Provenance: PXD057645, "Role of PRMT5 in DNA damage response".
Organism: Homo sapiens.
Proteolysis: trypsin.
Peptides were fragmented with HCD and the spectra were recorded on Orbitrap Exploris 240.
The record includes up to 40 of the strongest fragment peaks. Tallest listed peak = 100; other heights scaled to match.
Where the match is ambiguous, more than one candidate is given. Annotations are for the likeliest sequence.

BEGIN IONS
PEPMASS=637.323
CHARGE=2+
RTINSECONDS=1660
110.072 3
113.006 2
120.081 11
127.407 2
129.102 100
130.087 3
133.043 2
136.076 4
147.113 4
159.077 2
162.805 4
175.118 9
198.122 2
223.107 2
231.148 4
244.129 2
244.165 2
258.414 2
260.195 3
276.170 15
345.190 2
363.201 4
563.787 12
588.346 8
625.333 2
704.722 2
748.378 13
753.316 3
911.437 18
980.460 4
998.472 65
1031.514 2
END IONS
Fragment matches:
y_8	998.472
y_7	911.437
b_2	276.170
y_6	748.378
y_9^2	563.787
immonium F	120.081
y_1	175.118
y_5	588.346
y_8-18	980.460
immonium Y	136.076
b_3	363.201
immonium C(cam)	133.043
b_3-18	345.190
Match: FKSYC(cam)SNLVR
Probability: 99%
PTMs: carbamidomethylation on C5; Calculated mass: 1272.6285 Da; Matched intensity: 54%; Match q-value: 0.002; Organism: Homo sapiens